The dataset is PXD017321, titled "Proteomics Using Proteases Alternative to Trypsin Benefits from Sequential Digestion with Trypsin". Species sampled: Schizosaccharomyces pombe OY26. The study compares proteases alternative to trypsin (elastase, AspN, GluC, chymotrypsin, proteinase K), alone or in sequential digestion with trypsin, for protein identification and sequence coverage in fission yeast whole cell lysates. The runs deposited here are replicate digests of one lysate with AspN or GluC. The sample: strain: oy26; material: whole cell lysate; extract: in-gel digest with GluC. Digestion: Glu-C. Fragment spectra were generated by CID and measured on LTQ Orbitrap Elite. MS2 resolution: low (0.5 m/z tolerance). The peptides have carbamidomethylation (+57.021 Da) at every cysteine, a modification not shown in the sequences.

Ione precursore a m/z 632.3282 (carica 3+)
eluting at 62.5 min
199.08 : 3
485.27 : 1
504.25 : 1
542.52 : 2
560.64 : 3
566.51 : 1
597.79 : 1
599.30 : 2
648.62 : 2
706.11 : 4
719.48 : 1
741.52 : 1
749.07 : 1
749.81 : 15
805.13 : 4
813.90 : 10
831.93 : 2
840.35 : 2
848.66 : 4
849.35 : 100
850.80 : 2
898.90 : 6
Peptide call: VVAQSDVLYCTRVQKE [confident]
Modifications: only the fixed ones | Theoretical neutral mass: 1893.9618 Da | Explained intensity: 82% | Cleavages seen: 6 of 15 | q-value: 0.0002 | Protein: Multifunctional protein ura1 (ura1, Q09794) | Location: 2149-2164 | Organism: Schizosaccharomyces pombe | Neutral mass: 1893.963 Da
Ion assignments:
b2+ 199.08
y8++ 542.52
y11++ 706.11
y12++ 749.81
y13++ 813.90
y14++ 849.35
y15++ 898.90